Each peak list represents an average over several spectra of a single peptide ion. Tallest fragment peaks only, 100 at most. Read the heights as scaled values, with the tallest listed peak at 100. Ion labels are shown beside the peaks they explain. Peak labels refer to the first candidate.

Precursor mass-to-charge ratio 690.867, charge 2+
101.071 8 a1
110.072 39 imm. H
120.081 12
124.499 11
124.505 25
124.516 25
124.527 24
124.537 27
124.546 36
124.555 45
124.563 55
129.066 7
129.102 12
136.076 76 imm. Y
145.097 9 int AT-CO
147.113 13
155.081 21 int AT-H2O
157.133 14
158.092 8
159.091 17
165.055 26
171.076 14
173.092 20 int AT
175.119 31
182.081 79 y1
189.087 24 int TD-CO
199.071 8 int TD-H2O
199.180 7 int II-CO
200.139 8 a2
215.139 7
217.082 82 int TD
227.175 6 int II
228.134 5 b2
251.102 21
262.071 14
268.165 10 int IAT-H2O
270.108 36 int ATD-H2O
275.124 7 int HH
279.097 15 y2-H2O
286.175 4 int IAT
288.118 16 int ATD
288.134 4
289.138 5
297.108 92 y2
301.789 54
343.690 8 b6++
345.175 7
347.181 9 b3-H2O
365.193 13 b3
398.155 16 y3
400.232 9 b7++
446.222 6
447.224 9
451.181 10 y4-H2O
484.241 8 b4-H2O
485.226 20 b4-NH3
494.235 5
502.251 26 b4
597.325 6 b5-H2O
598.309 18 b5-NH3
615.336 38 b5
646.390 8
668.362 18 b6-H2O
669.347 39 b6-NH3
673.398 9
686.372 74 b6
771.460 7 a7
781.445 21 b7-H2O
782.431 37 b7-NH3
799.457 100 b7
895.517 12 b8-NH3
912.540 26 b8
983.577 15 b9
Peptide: QVHHIAIIATDY
Confidence in the match: 99%
Modifications: none; Theoretical neutral mass: 1379.7197 Da; Matched intensity: 67%; From protein: Uncharacterized protein YaeR (yaeR, P52096); Organism: Escherichia coli

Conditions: The material is from Escherichia coli. Fragmentation technique: HCD.